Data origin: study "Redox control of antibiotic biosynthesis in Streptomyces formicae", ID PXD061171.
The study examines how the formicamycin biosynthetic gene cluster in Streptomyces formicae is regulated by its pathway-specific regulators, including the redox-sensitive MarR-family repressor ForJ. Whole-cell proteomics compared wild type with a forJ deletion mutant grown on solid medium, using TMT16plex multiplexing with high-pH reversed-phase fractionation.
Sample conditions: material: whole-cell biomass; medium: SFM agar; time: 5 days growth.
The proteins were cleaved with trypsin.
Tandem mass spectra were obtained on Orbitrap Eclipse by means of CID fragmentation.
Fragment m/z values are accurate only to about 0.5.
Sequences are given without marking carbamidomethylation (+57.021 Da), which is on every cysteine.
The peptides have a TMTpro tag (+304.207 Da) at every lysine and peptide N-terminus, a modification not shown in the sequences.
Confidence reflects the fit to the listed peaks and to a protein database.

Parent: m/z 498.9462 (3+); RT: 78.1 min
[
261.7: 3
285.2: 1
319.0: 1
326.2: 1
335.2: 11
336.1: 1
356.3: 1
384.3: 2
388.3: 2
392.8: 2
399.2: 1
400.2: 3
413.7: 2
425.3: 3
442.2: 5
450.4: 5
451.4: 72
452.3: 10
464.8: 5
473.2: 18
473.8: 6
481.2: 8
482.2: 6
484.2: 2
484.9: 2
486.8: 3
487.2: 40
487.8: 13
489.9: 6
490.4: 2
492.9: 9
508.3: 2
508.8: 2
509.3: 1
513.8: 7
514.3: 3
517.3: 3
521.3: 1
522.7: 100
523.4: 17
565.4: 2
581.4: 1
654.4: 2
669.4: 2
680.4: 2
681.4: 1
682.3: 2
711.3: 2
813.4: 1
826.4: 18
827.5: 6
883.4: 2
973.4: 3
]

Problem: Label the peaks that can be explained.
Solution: 451.4 (y1 +K), 261.7 (y2^2 +A), 335.2 (y3^2 +F), 654.4 (b2 +WY), 826.4 (b4 +GD), 413.7 (b4^2), 973.4 (b5 +F), 487.2 (b5^2), 513.8 (b6-H2O^2), 522.7 (b6^2 or y2), 452.3 (y1 isotope), 827.5 (b4 isotope)

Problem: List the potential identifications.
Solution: WYGDFAK (secure)